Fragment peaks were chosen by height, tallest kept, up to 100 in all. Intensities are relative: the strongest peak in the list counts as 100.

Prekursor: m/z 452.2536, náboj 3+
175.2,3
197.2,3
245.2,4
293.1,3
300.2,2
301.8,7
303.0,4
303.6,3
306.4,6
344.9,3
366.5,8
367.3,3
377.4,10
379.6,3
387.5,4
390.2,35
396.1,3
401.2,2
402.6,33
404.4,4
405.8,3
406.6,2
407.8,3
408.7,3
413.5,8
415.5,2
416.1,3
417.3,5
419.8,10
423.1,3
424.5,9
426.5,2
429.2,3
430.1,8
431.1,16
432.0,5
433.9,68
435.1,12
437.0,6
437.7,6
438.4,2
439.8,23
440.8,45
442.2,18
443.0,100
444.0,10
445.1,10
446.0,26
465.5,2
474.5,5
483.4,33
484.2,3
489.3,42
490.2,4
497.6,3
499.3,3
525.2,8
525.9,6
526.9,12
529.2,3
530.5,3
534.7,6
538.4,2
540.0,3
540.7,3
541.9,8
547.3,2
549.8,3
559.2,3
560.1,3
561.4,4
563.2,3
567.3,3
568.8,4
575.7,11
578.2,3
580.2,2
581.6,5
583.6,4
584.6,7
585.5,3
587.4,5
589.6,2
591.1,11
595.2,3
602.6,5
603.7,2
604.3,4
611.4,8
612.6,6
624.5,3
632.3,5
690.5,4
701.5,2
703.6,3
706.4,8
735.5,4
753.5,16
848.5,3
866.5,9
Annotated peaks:
| m/z | ion |
|---|---|
| 175.2 | y1 |
| 390.2 | y3 |
| 489.3 | y4 |
| 567.3 | b5 |
| 753.5 | b7 |
| 377.4 | b7++ |
| 866.5 | b8 |
| 433.9 | b8++ |
| 483.4 | b9++ |
| 591.1 | b11++ |
| 490.2 | y4 isotope |
Suggested sequence: ERPLAGEIVSQR, very strong
Modified residues: none
Residues whose order the peaks leave open: E1-A5, G6-E7, S10-Q11

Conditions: The study's record names Bathymodiolus thermophilus and Bathymodiolus azoricus. Sample conditions: material: gill tissue. Enzymatic digestion was performed using trypsin. The fragment scans are low resolution (about ±0.5 m/z).